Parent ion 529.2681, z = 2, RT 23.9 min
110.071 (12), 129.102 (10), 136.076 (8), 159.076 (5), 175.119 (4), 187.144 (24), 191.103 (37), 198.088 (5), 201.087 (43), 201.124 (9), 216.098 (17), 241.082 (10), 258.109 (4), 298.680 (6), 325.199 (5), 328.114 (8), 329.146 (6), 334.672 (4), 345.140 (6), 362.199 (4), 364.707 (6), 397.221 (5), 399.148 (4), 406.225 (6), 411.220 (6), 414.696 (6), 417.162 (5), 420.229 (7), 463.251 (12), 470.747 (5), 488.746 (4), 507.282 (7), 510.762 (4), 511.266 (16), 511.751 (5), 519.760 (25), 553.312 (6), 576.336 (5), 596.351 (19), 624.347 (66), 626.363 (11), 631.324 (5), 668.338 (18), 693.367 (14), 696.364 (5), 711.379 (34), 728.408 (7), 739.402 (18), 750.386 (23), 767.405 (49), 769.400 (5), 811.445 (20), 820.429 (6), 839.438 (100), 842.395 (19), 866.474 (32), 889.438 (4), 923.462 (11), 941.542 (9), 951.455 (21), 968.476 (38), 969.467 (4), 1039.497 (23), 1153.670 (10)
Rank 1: APREGISQEA (firm, 99%)
Modified residues: none; Elemental formula: C43H72N14O17; Mass error: +1.6 ppm; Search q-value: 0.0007
Matched peaks:
110.071 12 ?
129.102 10 ?
136.076 8 ?
159.076 5 ?
175.119 4 ?
187.144 24 ?
191.103 37 ?
198.088 5 ?
201.087 43 y2-H2O
201.124 9 ?
216.098 17 ?
241.082 10 ?
258.109 4 ?
298.680 6 ?
325.199 5 b3
328.114 8 ?
329.146 6 y3-H2O
334.672 4 ?
345.140 6 internal SQE
362.199 4 ?
364.707 6 ?
397.221 5 ?
399.148 4 ?
406.225 6 ?
411.220 6 b8-H2O++
414.696 6 ?
417.162 5 y4-NH3
420.229 7 ?
463.251 12 ?
470.747 5 ?
488.746 4 ?
507.282 7 ?
510.762 4 ?
511.266 16 b5
511.751 5 ?
519.760 25 ?
553.312 6 internal PREGI
576.336 5 ?
596.351 19 a6
624.347 66 b6
626.363 11 ?
631.324 5 ?
668.338 18 ?
693.367 14 b7-H2O
696.364 5 ?
711.379 34 b7
728.408 7 ?
739.402 18 ?
750.386 23 ?
767.405 49 ?
769.400 5 ?
811.445 20 a8
820.429 6 ?
839.438 100 b8
842.395 19 ?
866.474 32 ?
889.438 4 y8
923.462 11 ?
941.542 9 ?
951.455 21 b9-NH3
968.476 38 b9
969.467 4 y9-NH3
1039.497 23 ?
1153.670 10 ?

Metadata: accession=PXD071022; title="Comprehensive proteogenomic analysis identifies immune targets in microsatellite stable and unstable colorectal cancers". Organism: Homo sapiens. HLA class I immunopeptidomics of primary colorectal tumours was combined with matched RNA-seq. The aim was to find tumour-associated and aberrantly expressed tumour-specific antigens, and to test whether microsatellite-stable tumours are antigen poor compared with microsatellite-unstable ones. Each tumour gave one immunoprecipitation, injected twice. Conditions of this sample: material: primary tumor tissue (colon); clinical group: colorectal adenocarcinoma; extract: HLA class I peptides (W6/32 immunoprecipitation). Which protease was used? None; the peptides were measured undigested. Spectra were acquired on Orbitrap Ascend.